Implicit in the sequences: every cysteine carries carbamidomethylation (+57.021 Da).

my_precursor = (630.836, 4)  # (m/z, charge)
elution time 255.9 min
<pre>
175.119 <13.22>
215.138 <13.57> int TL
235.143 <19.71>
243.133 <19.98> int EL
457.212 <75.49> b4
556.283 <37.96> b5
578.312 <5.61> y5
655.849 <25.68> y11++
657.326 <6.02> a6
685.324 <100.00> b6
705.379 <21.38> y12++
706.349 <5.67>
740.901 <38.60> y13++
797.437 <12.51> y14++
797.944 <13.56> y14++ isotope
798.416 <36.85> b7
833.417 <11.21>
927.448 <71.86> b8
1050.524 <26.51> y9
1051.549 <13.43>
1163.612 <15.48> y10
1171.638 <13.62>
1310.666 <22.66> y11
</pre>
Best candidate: RGQDVELELAVFLEETLSKESK, almost certain
Modifications: none | Chemical formula: C110H182N28O39 | Calculated mass: 2519.3119 Da | Share of listed intensity explained: 88% | Backbone bonds with an ion: 11 of 21 | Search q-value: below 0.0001 | Source protein: Curved DNA-binding protein (cbpA, Q88DH7) | Protein's organism: Pseudomonas putida | Precursor neutral mass: 2519.315 Da | Stretches of unproven order: R1-D4, E14-L17, S18-K22

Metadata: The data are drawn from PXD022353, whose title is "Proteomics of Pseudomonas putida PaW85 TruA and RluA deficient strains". This one is from Pseudomonas putida KT2440. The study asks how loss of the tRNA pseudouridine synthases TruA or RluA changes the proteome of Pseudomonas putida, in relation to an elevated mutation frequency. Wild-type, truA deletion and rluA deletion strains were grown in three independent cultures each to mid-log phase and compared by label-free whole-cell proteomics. Conditions of this sample: strain: PaW85 (KT2440 isogenic); material: whole cells; genotype: rluA deletion; medium: M9 glucose + casamino acids; time: mid-log phase. enzyme=trypsin. Instrument: LTQ Orbitrap XL.